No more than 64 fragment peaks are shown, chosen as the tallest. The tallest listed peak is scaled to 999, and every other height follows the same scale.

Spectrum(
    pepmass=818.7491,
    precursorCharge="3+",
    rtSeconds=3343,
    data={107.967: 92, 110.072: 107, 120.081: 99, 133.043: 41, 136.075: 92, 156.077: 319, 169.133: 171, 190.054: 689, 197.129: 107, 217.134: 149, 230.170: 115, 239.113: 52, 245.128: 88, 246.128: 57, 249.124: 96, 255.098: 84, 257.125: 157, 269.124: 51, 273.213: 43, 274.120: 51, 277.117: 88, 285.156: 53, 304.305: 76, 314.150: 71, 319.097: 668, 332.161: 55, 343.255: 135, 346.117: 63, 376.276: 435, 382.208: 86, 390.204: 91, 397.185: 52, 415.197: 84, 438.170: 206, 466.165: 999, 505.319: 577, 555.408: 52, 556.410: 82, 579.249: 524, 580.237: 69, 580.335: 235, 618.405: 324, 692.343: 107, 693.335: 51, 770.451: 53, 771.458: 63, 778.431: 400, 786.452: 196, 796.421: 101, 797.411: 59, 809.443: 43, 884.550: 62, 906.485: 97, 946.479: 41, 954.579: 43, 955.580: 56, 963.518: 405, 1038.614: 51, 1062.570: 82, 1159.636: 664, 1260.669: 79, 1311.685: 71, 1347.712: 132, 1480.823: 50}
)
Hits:
1. (ac)-M(ox)EFLLGNPFSTPVGQC(cam)LEK(tmt), probability 99%
Modifications: acetylation on the N-terminus, oxidation on M1, carbamidomethylation on C16 and a TMT 6/10/11-plex tag on K19
Chemical formula: C107[13C]4H173N24[15N]O33S2
Theoretical neutral mass: 2453.2174 Da
Explained intensity: 77%
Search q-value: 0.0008
Protein: Target of myb1 like 2 membrane trafficking protein (Tom1l2, A0A8I5ZP70)
Position in protein: 1-19
Protein's organism: Rattus norvegicus
Observed mass: 2453.225 Da
Order taken from the database: G6-N7, P8-F9
Interpreted peaks: imm F 120.081 | imm C(cam) 133.043 | internal PV-CO 169.133 | b1 190.054 | internal PV 197.129 | internal PF-CO 217.134 | cleaved tag 230.170 | internal PF 245.128 | internal C(cam)L-CO 246.128 | internal EF-CO 249.124 | b2-CH4SO 255.098 | internal GNP 269.124 | internal C(cam)L 274.120 | internal EF 277.117 | internal LGN 285.156 | internal PFS-H2O 314.150 | b2 319.097 | internal PFS 332.161 | internal GQC(cam) 346.117 | y1 376.276 | internal LGNP 382.208 | internal EFL 390.204 | a3 438.170 | b3 466.165 | y2 505.319 | b4 579.249 | y3 618.405 | b5 692.343 | y4 778.431 | y12(2+) 796.421 | precursor-CH4SO(3+) 797.411 | y5 906.485 | y6-NH3 946.479 | y6 963.518 | y7 1062.570 | y8 1159.636 | y9 1260.669 | y10 1347.712

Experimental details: Taxon: Rattus norvegicus. Experimental condition: material: adenohypophysis; multiplexed conditions: negative control and GnRH (gonadorelin) treated. The digestion used trypsin. Mass spectrometer: Q Exactive HF. Fragmentation method: HCD.